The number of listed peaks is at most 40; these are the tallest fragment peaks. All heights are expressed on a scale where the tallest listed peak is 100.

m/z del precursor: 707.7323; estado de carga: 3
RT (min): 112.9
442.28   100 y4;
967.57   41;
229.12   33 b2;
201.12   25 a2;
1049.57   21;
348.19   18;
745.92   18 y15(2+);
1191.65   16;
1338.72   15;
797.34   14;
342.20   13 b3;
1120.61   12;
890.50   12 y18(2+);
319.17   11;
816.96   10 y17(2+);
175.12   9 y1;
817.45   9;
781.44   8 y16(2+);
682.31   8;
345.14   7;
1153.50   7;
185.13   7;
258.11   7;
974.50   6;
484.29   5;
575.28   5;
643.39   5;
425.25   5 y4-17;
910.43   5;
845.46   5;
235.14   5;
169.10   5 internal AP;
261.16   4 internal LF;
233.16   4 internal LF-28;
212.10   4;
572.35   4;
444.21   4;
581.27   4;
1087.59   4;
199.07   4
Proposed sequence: DLLFAAPAGARPTLGLDPGIR, 90%
Precursor mass error: +0.4 ppm | Intensity explained: 49% | Backbone bonds with an ion: 7 of 20 | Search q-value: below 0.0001 | Species: Ruegeria pomeroyi | Residues whose order the peaks leave open: D1-L2, P7-D17, P18-I20
Apparently also in the isolation window: LAYVPNIAGALVGR/2 at m/z 707.41, with b2 185.13, b3 348.19, y6 572.35, y7 643.39, y10 967.57

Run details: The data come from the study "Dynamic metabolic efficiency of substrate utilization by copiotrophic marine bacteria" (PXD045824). The study's record names Alteromonas macleodii and Ruegeria pomeroyi DSS-3. Experimental condition: strain: DSS-3; material: cells; medium: acetate. The proteins were cleaved with trypsin. Instrument of acquisition: Orbitrap Fusion.